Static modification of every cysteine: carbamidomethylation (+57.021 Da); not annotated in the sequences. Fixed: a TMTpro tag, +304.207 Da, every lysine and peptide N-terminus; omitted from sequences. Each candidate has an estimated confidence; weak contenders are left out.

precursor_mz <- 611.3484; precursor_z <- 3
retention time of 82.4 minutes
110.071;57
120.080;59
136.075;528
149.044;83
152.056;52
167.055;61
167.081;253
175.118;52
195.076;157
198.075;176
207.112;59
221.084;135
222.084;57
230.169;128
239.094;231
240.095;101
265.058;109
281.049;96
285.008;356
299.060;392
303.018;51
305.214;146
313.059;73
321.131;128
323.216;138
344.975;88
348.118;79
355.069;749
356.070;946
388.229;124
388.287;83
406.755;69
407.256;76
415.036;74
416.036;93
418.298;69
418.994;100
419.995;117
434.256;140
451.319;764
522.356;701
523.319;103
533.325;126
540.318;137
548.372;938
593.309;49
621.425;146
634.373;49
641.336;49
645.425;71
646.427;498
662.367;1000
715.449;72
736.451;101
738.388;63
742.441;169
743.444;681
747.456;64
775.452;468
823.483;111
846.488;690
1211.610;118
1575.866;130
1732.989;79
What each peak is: 451.319 y1, 522.356 y2, 621.425 y3, 736.451 y4, 823.483 y5, 434.256 b1, 533.325 b2, 662.367 b3, 775.452 b4, 846.488 b5, 1211.610 b8, 634.373 a3, 747.456 a4, 136.075 imm Y, 305.214 cleaved tag
What it could be:
1) EVEIAYSDVAK, 99%
Molecular formula: C70[13C]14H136N14[15N]4O26 | Backbone bonds with an ion: 10 of 10 | Source protein: Chloride intracellular channel protein 4 (Clic4, Q9QYB1) | Protein positions: 239-249 | Taxon: Mus musculus | Stretches of unproven order: none

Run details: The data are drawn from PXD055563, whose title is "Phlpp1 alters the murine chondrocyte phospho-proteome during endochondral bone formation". Sampled organism(s): Mus musculus. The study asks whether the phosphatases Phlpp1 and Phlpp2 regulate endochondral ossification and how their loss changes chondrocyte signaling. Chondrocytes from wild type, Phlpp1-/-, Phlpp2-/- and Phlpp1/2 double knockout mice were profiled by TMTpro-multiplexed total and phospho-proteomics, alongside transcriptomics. Protease used: trypsin. Instrument = Orbitrap Fusion Lumos.